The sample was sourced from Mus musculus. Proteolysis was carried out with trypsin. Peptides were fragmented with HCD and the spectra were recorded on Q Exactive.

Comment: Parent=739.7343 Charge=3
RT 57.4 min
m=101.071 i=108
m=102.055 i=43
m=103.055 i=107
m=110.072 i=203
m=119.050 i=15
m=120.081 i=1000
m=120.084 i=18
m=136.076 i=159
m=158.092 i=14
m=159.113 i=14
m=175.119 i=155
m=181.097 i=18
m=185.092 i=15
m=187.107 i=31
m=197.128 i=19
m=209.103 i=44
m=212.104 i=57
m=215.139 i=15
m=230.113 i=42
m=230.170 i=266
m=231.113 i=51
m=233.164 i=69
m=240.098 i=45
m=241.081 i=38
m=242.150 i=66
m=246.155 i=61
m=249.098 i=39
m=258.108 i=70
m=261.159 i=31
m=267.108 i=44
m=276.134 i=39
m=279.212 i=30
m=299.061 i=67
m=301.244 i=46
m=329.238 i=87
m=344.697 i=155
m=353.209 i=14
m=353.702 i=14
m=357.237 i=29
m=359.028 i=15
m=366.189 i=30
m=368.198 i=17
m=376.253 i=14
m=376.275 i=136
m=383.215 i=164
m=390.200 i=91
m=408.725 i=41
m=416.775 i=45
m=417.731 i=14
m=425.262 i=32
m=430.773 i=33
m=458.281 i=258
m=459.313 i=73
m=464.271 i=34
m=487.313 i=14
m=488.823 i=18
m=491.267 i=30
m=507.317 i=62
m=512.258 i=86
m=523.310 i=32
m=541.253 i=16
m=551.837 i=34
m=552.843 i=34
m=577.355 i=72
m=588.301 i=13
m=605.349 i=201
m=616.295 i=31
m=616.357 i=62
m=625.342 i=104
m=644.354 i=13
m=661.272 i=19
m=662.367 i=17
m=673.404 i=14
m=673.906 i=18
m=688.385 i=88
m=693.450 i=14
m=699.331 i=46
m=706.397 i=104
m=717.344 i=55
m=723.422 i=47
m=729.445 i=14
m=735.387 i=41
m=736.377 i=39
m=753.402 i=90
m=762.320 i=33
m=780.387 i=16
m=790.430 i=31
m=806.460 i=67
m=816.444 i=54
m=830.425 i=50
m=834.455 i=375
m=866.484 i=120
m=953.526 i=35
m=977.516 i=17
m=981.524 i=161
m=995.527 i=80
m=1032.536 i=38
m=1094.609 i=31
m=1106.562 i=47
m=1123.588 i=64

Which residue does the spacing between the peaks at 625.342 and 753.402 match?
The interval measures 128.060 and matches glutamine (Q), residue mass 128.059.

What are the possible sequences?
(tmt)-VEFTQFLQELQLEHAR - confident

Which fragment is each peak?
101.071 imm Q
102.055 imm E
110.072 imm H
120.081 imm F
158.092 y1-NH3
175.119 y1
209.103 internal HA
212.104 internal TQ-H2O
230.113 internal TQ
230.170 intact tag
233.164 internal FL-CO
240.098 internal QE-H2O
242.150 internal LQ
246.155 y2
249.098 internal EH-H2O
258.108 internal QE
261.159 internal FL
267.108 internal EH
276.134 internal QF
301.244 a1
329.238 b1
366.189 y3-NH3
368.198 y6-H2O²⁺
383.215 y3
458.281 b2
512.258 y4
577.355 a3
605.349 b3
625.342 y5
688.385 b4-H2O
706.397 b4
735.387 y6-H2O
736.377 y6-NH3
753.402 y6
806.460 a5
816.444 b5-H2O
834.455 b5
866.484 y7
953.526 a6
977.516 y8-H2O
981.524 b6
995.527 y8
1094.609 b7
1106.562 y9-NH3
1123.588 y9

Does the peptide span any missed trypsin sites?
Missed sites: 0.

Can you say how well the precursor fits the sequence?
That is an error of +0.8 ppm, since the calculated m/z is 739.7337.

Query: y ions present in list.
y1, y2, y3, y4, y5, y6, y7, y8 and y9.

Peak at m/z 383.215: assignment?
Ion y3 is the peak at m/z 383.215: the last 3 residues (HAR), charge 1+.